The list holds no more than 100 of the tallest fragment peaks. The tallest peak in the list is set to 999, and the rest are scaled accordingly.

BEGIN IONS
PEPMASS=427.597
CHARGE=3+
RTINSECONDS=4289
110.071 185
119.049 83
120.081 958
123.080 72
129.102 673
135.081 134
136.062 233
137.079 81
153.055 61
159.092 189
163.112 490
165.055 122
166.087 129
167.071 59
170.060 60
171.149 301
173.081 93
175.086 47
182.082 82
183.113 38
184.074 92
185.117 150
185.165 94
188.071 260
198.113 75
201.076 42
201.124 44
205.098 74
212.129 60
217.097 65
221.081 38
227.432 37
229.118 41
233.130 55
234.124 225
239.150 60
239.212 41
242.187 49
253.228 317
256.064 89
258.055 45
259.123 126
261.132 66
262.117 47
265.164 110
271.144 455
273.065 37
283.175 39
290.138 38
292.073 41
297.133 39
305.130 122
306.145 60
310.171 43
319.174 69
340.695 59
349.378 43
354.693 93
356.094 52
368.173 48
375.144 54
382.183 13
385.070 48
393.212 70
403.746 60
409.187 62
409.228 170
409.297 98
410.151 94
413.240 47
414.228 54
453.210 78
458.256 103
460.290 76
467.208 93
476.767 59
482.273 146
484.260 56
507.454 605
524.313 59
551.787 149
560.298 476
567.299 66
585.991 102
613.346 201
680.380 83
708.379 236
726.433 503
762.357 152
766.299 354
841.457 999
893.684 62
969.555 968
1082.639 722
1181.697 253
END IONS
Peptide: VVIKDIFRKY [99%]
Modifications: none | Elemental formula: C62H101N15O14 | Monoisotopic mass: 1279.7652 Da | Explained intensity: 34% | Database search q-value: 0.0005 | From protein: AP-1 complex subunit beta-1 (AP1B1, Q10567) | Protein positions: 412-421 | Observed mass: 1279.769 Da
Peak identities: 120.081 = immonium F | 171.149 = a2 | 182.082 = y1 | 476.767 = y7-NH3^2 | 613.346 = y4 | 726.433 = y5 | 841.457 = y6 | 969.555 = y7 | 1082.639 = y8 | 1181.697 = y9

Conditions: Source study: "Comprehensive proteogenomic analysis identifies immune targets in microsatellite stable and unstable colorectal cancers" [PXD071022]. The sample comes from Homo sapiens. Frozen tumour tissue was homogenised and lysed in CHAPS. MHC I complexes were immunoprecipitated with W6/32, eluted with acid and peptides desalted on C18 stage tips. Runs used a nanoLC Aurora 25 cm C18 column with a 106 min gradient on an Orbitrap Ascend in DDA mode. Experimental condition: material: primary tumor tissue (colon); clinical group: colorectal adenocarcinoma; extract: HLA class I peptides (W6/32 immunoprecipitation). These are peptides measured without any protease digest. The mass spectrometer was Orbitrap Ascend.